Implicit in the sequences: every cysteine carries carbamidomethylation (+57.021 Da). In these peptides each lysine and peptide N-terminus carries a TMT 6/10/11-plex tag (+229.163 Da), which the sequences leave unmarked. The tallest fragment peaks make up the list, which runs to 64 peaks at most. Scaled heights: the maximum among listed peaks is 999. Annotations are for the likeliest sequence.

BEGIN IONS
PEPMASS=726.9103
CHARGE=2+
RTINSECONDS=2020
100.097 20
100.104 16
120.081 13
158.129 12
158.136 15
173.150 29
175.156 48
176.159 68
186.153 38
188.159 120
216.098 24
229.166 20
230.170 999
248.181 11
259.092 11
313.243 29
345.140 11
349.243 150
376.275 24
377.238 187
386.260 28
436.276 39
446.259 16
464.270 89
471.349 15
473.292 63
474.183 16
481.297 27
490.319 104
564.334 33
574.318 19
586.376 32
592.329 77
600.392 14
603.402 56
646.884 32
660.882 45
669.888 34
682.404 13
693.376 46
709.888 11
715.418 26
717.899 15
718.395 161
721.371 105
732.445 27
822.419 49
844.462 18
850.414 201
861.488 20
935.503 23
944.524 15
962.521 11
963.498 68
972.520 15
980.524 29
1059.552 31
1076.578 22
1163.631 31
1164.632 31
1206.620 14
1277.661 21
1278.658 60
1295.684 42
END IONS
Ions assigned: {"120.081": "imm. F", "216.098": "SQ internal", "230.170": "whole tag", "259.092": "EE internal", "345.140": "SQE internal", "349.243": "a1", "377.238": "b1", "436.276": "a2", "446.259": "b2-H2O", "464.270": "b2", "471.349": "IK internal", "473.292": "y2-NH3", "474.183": "SQEE internal", "490.319": "y2", "564.334": "a3", "574.318": "b3-H2O", "586.376": "y3-NH3", "592.329": "b3", "600.392": "EIK internal", "603.402": "y3", "660.882": "b7(2+)", "693.376": "a4", "715.418": "y4-NH3", "717.899": "prec-H2O(2+)", "718.395": "prec-NH3(2+)", "721.371": "b4", "732.445": "y4", "822.419": "a5", "844.462": "y5-NH3", "850.414": "b5", "861.488": "y5", "935.503": "a6", "963.498": "b6", "972.520": "y6-NH3", "1059.552": "y7-NH3", "1076.578": "y7"}
Possible peptides:
1. FSQEEIKN - 99%
Molecular formula: C59[13C]8H107N13[15N]2O20 | Error: +2.4 ppm | Bond coverage: 7 of 7 | Peptide ends: one end was not made by the enzyme | Residues the ladder does not order: none

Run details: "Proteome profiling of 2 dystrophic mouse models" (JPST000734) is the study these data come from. Sample species: Mus musculus. Recorded for this sample: strain: C57BL/6 background; material: tibialis anterior muscle; health: mixed: healthy and Duchenne muscular dystrophy models; multiplexed genotypes: wild type, mdx, mdx52 (3 mice each); fraction: IEF fraction 47. Digestion protease: trypsin. Instrument used: Q Exactive. Fragmentation used: HCD.